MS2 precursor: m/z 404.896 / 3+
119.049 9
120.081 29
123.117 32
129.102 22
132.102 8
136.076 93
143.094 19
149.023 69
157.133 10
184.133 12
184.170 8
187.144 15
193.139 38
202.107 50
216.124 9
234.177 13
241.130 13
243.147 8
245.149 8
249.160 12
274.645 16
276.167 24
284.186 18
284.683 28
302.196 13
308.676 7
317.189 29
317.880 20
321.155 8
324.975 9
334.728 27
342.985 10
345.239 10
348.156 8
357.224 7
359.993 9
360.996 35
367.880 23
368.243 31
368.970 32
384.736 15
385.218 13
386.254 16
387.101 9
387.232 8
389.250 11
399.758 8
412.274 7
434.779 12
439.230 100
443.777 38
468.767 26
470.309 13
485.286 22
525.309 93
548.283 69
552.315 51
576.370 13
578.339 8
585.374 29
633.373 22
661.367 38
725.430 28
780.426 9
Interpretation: YLRDIITRY (secure, 99%)
Modifications: none | Elemental formula: C56H89N15O15 | Matched intensity: 37% | Backbone bonds with an ion: 6 of 8 | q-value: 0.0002 | Source protein: Delta(3,5)-Delta(2,4)-dienoyl-CoA isomerase, mitochondrial (ECH1, Q13011) | Protein positions: 141-149 | Organism: Homo sapiens | Precursor neutral mass: 1211.666 Da | Order taken from the database: T7-Y9
Fragment assignments: Imm-Y at 136.08, a2 at 249.16, b4^2 at 274.65, y2-NH3 at 321.16, internal LRD at 385.22, y3 at 439.23, y7^2 at 468.77, y8^2 at 525.31, b4 at 548.28, y4 at 552.32, a5 at 633.37, b5 at 661.37, y6 at 780.43

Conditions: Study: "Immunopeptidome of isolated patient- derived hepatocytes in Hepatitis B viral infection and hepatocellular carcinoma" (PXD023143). The analysed material came from Homo sapiens. Sample details: extract: HLA-I bound peptides (immunoprecipitation). Digestion enzyme: none used. Fragmentation was carried out by HCD, with Orbitrap Fusion Lumos as the instrument.